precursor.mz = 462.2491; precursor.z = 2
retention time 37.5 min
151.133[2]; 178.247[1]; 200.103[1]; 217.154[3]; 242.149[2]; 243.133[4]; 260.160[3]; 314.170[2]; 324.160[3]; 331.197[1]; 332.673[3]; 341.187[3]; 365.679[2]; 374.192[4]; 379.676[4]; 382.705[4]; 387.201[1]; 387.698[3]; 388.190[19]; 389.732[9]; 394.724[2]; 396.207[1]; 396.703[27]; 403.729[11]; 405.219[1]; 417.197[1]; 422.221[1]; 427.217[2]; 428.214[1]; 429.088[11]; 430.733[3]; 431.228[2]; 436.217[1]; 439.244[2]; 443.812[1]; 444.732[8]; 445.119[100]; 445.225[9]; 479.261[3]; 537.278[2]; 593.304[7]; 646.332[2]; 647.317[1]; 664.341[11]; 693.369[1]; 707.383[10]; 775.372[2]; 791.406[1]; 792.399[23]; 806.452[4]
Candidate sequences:
#1 LHDINAQL [98%]
Modified residues: none; Explained intensity: 36%; Backbone bonds with an ion: 4 of 7; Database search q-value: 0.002; Protein match: AP-1 complex subunit beta-1 (AP1B1, Q10567); Location: 148-155
Fragment assignments:
- y2, 260.160
- y3, 331.197
- b4, 479.261
- b5, 593.304
- b6, 664.341
- b6(2+), 332.673
- b7, 792.399
- b7(2+), 396.703
- y2-H2O, 242.149
- y2-NH3, 243.133
- y3-NH3, 314.170
- y4-NH3, 428.214
- b6-H2O, 646.332
- b6-NH3, 647.317
- b6-NH3(2+), 324.160
- b7-NH3, 775.372
- b7-H2O(2+), 387.698
- b7-NH3(2+), 388.190

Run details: The sample comes from Homo sapiens. Recorded for this sample: material: CD34-enriched hematopoietic progenitor cells from mobilized blood; clinical group: benign (no hematological malignancy); extract: HLA class I peptides (W6/32 immunoaffinity); method: nano-LC-MS/MS, Orbitrap Fusion Lumos, CID, positive. These are peptides measured without any protease digest. Fragmented using CID.